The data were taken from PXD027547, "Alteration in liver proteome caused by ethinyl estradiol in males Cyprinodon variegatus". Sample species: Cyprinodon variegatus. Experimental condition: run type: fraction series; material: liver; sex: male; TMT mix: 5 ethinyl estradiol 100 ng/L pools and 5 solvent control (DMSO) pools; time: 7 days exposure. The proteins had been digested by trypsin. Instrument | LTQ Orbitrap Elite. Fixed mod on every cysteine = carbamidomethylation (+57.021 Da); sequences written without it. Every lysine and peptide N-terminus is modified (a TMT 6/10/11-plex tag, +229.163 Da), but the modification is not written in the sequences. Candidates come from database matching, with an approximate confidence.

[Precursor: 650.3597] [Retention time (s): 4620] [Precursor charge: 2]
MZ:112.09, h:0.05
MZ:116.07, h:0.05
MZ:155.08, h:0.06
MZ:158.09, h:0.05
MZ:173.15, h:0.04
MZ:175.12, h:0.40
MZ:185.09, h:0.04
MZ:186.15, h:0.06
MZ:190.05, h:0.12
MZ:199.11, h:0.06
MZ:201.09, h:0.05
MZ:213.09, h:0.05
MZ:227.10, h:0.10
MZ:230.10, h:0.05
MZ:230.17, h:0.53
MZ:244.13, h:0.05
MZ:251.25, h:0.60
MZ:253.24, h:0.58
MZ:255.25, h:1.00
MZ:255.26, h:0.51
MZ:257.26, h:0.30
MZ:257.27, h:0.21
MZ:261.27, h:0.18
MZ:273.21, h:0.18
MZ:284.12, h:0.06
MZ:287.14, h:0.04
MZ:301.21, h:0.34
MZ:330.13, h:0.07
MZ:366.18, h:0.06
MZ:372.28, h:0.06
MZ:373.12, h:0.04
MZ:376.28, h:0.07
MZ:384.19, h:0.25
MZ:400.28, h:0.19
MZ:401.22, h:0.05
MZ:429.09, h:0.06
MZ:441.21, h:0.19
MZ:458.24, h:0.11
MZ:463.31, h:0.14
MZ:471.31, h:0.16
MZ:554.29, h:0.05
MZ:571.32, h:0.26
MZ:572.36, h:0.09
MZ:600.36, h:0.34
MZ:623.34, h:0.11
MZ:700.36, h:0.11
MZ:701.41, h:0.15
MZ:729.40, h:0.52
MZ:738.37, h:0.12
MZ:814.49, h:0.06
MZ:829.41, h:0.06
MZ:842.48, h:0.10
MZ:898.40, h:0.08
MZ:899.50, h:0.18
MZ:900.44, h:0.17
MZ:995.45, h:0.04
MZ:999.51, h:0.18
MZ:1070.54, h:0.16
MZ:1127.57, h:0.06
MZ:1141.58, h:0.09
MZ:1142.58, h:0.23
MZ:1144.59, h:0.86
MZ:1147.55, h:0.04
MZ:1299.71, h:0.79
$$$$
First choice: AVAEELGPER, 0.99
Precursor mass error: +1.2 ppm; Share of listed intensity explained: 48%; Protein match: Betaine-homocysteine methyltransferase (A0A3Q2CYV1); Taxon: Cyprinodon variegatus; Measured neutral mass: 1298.705 Da
Fragment assignments:
| m/z | ion |
|---|---|
| 1299.71 | prec |
| 230.17 | cleaved tag |
| 729.40 | b5 |
| 175.12 | y1 |
| 301.21 | b1 |
| 600.36 | b4 |
| 571.32 | y5 |
| 384.19 | y3-NH3 |
| 441.21 | y4-NH3 |
| 400.28 | b2 |
| 899.50 | b7 |
| 999.51 | y9 |
| 273.21 | a1 |
| 900.44 | y8 |
| 471.31 | b3 |
| 701.41 | a5 |
| 458.24 | y4 |
| 700.36 | y6 |
| 842.48 | b6 |
| 572.36 | a4 |
| 330.13 | int AEE |
| 829.41 | y7 |
| 372.28 | a2 |
| 284.12 | int GPE |
| 814.49 | a6 |
| 158.09 | y1-NH3 |
| 554.29 | y5-NH3 |
| 112.09 | R-NH3 immonium |
| 401.22 | y3 |
| 287.14 | y2-NH3 |